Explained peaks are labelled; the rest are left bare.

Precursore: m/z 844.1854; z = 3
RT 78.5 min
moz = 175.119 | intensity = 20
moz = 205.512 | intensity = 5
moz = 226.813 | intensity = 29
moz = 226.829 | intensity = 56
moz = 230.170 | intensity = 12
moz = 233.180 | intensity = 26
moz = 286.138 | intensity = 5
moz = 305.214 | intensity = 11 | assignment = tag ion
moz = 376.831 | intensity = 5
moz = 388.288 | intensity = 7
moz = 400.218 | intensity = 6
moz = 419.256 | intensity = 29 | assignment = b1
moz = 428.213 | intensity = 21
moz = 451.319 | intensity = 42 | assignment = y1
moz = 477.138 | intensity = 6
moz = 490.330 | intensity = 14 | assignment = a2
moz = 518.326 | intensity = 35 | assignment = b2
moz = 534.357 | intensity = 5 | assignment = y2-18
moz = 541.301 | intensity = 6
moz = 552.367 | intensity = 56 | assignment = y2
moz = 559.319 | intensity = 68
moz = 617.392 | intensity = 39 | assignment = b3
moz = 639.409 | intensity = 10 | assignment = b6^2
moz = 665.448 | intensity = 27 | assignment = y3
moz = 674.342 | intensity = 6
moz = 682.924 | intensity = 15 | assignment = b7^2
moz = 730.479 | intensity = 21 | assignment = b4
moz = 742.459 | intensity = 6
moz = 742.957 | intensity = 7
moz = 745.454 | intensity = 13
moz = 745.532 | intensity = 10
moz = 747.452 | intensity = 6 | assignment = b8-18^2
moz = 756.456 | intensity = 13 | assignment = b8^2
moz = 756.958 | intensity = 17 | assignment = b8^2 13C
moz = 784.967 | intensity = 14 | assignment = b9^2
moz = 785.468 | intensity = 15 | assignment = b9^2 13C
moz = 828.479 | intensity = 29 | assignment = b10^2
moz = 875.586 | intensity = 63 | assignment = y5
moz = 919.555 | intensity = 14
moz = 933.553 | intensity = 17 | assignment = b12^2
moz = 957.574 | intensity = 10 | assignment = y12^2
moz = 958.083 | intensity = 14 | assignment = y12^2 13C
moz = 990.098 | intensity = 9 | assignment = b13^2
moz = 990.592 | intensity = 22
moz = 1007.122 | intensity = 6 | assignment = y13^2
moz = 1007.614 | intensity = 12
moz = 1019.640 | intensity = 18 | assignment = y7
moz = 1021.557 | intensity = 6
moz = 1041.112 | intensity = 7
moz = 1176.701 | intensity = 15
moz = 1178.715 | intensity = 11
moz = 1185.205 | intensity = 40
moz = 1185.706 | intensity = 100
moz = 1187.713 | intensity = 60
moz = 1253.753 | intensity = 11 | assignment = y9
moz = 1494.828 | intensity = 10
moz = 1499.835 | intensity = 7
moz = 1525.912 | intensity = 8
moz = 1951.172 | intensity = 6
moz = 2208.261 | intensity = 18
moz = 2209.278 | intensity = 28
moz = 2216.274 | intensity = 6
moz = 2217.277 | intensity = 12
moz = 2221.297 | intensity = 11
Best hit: [TMTpro]-NVVIDK[TMTpro]SFGSPLITK[TMTpro]
Reliability: confident
Mods: a TMTpro tag on the N-terminus, a TMTpro tag on K6 and a TMTpro tag on K15; Precursor mass error: -0.3 ppm; From protein: Chaperonin GroEL (groEL, Q6MRI1); Residues the ladder does not order: D5-K6, P11-L12

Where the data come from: The sample comes from Bdellovibrio bacteriovorus HD100. Protein digestion was performed with trypsin. Mass spectrometer: Orbitrap Fusion Lumos.